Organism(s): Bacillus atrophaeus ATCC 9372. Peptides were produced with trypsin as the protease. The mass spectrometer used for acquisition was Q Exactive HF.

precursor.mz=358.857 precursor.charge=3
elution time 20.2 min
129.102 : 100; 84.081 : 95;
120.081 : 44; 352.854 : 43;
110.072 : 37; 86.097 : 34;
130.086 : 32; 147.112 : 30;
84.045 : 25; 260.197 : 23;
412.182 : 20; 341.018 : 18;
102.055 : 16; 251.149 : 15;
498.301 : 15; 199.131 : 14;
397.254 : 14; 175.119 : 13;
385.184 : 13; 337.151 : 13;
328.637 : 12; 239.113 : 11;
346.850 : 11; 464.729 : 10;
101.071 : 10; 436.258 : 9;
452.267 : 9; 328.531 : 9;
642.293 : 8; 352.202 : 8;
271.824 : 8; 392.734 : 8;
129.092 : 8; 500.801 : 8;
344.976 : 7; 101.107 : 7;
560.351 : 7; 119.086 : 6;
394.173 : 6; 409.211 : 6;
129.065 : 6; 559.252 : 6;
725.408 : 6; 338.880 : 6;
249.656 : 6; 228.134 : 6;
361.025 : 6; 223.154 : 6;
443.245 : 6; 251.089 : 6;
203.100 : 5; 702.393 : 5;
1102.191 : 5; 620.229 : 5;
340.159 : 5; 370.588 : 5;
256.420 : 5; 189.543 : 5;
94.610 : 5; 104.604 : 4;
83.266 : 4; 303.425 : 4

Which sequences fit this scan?
EDKGFTHLK (secure)

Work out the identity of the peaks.
84.045,imm E-H2O
84.081,imm K-NH3
86.097,imm L/I
101.107,imm K
102.055,a1
110.072,imm H
120.081,imm F
129.102,y1-H2O
130.086,y1-NH3
147.112,y1
199.131,y3++
249.656,y4++
260.197,y2
352.854,p-H2O+++
397.254,y3
412.182,b4-H2O
464.729,b8++
498.301,y4
559.252,b5-H2O
702.393,y6

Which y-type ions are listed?
y1, y2, y3, y4 and y6.

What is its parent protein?
Spore membrane component (BATR1942_09340, A0ABM5LYI6), residues 207 to 215.

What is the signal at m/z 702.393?
The annotation at m/z 702.393 is y6, which stands for the last 6 residues (GFTHLK), charge 1+.

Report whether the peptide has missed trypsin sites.
Yes, 1; the enzyme did not cut after K3.